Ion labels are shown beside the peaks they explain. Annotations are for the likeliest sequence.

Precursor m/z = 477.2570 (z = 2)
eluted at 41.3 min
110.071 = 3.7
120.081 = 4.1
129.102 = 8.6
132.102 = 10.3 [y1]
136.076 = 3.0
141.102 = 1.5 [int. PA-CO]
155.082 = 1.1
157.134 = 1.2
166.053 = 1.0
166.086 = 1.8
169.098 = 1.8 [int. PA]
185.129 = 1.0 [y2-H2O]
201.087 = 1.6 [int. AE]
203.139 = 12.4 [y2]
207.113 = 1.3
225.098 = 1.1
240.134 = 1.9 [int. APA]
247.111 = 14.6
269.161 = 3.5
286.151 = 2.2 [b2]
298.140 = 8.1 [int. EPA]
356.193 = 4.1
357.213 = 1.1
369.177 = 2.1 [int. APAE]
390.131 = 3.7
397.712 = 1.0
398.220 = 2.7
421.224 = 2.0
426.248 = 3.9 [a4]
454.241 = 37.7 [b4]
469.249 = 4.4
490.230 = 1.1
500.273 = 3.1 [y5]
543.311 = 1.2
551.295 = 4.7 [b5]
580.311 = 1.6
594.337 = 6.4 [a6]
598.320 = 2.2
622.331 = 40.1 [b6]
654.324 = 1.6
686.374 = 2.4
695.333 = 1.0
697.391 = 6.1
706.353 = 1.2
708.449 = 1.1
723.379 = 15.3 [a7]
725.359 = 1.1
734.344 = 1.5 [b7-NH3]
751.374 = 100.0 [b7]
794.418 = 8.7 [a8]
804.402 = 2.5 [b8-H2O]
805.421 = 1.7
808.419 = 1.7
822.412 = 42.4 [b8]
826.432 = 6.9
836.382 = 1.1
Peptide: REPAPAEAL (confident, 99%)
Mods: none; Precursor mass error: +1.7 ppm; Matched intensity: 76%; Source protein: Interferon regulatory factor 2-binding protein 1 (IRF2BP1, Q8IU81); Organism: Homo sapiens

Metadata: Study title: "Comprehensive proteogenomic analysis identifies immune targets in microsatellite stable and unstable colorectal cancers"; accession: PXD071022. Sample origin: Homo sapiens. Sample conditions: material: primary tumor tissue (large intestine); clinical group: colorectal adenocarcinoma; extract: HLA class I peptides (W6/32 immunoprecipitation). No protease step here; the peptides were measured undigested. The instrument used was Orbitrap Ascend.